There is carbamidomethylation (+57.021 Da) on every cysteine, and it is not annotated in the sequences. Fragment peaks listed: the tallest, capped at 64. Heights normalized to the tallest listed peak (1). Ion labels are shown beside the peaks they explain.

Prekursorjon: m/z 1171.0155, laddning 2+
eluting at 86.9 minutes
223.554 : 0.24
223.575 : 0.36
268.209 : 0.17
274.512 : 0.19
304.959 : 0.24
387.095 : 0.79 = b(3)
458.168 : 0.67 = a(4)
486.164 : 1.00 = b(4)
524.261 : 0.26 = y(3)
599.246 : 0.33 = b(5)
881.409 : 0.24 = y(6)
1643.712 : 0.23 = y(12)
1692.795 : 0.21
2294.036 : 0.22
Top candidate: [Gln->pyro-Glu]-QCDVLVEEFEEVIEDWYR - very likely
Bonds covered: 6 of 17
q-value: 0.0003
Protein match: Protein canopy homolog 3 (Cnpy3, Q9DAU1)
Protein positions: 165-182
Protein's organism: Mus musculus
Measured neutral mass: 2340.016 Da
Residues the ladder does not order: Q1-D3, E7-V12, I13-D15, W16-R18

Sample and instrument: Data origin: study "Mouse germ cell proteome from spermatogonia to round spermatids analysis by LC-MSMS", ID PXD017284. The biological material was derived from Mus musculus. Experimental condition: material: male germ cells; fraction: fraction 2. Protease: trypsin. Measured on Q Exactive HF (HCD).